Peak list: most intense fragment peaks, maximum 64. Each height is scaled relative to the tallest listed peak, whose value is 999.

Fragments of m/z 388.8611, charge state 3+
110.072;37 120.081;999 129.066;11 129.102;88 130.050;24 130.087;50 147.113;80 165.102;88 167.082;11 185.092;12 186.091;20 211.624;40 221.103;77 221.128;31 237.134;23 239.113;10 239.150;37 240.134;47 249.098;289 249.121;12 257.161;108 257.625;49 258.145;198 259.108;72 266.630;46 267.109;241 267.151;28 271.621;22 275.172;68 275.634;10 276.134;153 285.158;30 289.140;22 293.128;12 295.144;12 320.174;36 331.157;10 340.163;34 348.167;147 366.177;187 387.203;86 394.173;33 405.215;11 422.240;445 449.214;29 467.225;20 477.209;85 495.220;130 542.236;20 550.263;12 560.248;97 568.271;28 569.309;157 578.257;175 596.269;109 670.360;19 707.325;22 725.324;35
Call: Q[Deamidated]HVETFFQK
Confidence: 99%
Modifications: deamidation on Q1 | Molecular formula: C54H77N13O16 | Precursor error: +0.3 ppm | Matched intensity: 80% | Backbone bonds with an ion: 7 of 8 | Measured neutral mass: 1163.561 Da | Stretches of unproven order: Q1-H2
Peak identities: imm H (110.07); imm F (120.08); y1-H2O (129.10); y1-NH3 (130.09); y1 (147.11); y3 2+ (211.62); internal HV (237.13); a2 (239.11); b2-H2O (249.10); y2-H2O (257.16); y2-NH3 (258.15); b2 (267.11); internal FF-CO (267.15); y2 (275.17); internal FQ (276.13); y4 2+ (285.16); internal FF (295.14); b3-H2O (348.17); b3 (366.18); y3-NH3 (405.22); y3 (422.24); a4 (467.23); b4-H2O (477.21); b4 (495.22); a5 (568.27); y4 (569.31); b5-H2O (578.26); b5 (596.27); y5 (670.36); b6-H2O (725.32)

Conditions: The biological source of the sample is Homo sapiens. Proteins were digested with trypsin. Fragmentation = HCD.